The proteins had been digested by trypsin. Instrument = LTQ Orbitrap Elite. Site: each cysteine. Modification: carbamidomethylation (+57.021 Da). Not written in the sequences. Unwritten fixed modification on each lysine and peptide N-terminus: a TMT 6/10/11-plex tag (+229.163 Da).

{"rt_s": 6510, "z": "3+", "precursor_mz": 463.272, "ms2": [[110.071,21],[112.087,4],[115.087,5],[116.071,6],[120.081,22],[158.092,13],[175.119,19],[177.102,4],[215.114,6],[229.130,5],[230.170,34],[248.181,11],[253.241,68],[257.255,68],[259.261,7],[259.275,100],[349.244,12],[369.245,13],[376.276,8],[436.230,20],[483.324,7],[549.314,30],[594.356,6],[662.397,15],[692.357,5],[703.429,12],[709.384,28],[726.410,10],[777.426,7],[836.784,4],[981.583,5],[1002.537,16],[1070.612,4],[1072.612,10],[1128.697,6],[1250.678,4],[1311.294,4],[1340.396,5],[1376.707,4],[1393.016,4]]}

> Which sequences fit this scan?
RPQDILGFGR (confidence 0.99)

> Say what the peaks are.
175.119 → y(1)
436.230 → y(4)
549.314 → y(5)
662.397 → y(6)
777.426 → y(7)
1002.537 → y(9)
483.324 → b(2)
726.410 → b(4)
158.092 → y(1)-NH3
215.114 → y(2)-NH3
594.356 → b(3)-NH3
709.384 → b(4)-NH3
112.087 → imm. R-NH3
120.081 → imm. F
230.170 → intact tag

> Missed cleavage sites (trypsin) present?
Zero.